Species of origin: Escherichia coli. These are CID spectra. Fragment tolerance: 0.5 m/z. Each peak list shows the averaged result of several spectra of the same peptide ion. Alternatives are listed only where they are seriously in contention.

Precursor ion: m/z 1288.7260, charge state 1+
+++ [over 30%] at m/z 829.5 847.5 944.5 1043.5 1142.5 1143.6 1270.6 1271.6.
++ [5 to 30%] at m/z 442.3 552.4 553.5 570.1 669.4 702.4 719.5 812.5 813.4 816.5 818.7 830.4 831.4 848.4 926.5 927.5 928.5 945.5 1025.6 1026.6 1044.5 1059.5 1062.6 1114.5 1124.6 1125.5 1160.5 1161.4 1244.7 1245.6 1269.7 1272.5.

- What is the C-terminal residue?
  Lysine (K)

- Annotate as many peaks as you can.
  1142.5 = b10, 847.5 = b7, 1270.6 = precursor-H2O, 944.5 = y8 or b8, 1143.6 = b10 M+1, 829.5 = b7-H2O, 1043.5 = b9, 927.5 = y8-NH3, 1124.6 = b10-H2O, 848.4 = b7 M+1, 1125.5 = b10-H2O M+1, 1059.5 = y9, 1044.5 = b9 M+1, 442.3 = y4, 926.5 = b8-H2O, 928.5 = y8-NH3 M+1, 669.4 = y6, 1025.6 = b9-H2O, 816.5 = y7

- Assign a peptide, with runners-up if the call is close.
    TKDQFVQPVVK, very high, 99%

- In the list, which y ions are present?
  y4, y6, y7 and y9.

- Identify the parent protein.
  Osmotically-inducible putative lipoprotein OsmE (osmE, P0ADB1), residues 27 to 37.

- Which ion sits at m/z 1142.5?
  Identity of m/z 1142.5: b10 - the first 10 residues (TKDQFVQPVV), charge 1+.